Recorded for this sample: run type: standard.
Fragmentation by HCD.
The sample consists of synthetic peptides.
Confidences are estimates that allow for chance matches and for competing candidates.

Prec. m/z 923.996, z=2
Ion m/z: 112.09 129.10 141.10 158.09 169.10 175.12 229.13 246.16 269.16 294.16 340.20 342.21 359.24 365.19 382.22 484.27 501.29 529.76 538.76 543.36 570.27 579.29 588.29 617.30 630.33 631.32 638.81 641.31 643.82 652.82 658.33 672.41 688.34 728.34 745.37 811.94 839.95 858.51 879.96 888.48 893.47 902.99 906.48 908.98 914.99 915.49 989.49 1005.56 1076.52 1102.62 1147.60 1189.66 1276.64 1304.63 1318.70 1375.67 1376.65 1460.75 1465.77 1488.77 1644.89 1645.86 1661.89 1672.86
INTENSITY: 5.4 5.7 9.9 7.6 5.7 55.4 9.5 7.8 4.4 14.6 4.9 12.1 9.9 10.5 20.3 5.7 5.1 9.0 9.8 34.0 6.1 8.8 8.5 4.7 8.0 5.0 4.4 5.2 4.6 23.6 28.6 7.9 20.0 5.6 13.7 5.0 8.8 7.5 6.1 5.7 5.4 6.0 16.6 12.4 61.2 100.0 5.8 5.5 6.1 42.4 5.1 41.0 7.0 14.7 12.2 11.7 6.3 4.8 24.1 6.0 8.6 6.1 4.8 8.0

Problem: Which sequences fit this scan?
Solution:
  APGRFESPFSVEAILAR (99%)

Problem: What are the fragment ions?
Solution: 915.49 [parent-17(2+)]; 914.99 [parent-18(2+)]; 175.12 [y(1)]; 1102.62 [y(10)]; 1189.66 [y(11)]; 543.36 [y(5)]; 658.33 [b(6)]; 1465.77 [y(13)]; 652.82 [b(12)(2+)]; 382.22 [b(4)]; 688.34 [b(13)(2+)]; 1304.63 [b(12)]; 745.37 [b(7)]; 1318.70 [y(12)]; 342.21 [y(3)-17]; 1375.67 [b(13)]; 365.19 [b(4)-17]; 141.10 [a(2)]; 359.24 [y(3)]; 538.76 [b(10)(2+)]; 229.13 [y(2)-17]; 529.76 [b(10)-18(2+)]; 579.29 [b(11)-18(2+)]; 839.95 [y(15)(2+)]; 588.29 [b(11)(2+)]; 1672.86 [b(16)]; 630.33 [a(6)]; 672.41 [y(6)]; 246.16 [y(2)]; 158.09 [y(1)-17]; 858.51 [y(8)]; 879.96 [y(16)-17(2+)]; 1076.52 [b(10)]; 989.49 [b(9)]; 888.48 [y(16)(2+)]; 169.10 [b(2)]; 728.34 [b(7)-17]; 112.09 [immonium R-17]; 641.31 [b(6)-17]; 643.82 [b(12)-18(2+)]